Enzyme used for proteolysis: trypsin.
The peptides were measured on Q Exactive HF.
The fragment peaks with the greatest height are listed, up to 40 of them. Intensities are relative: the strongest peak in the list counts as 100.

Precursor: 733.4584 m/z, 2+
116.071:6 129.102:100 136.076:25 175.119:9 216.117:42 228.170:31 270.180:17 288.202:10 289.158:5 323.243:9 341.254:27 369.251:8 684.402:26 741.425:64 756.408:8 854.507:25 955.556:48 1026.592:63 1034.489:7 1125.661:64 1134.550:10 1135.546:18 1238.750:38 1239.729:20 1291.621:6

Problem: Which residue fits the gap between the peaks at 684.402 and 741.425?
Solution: A residue mass of 57.021, that of glycine (G), matches the observed gap of 57.023.

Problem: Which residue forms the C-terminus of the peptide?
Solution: R, that is, arginine.

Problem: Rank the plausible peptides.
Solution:
1. VKIVATLGPAVEIR	confident

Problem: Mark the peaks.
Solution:
741.425 y7
1125.661 y11
1026.592 y10
955.556 y9
1238.750 y12
228.170 b2
341.254 b3
684.402 y6
854.507 y8
288.202 y2
323.243 b3-H2O
175.119 y1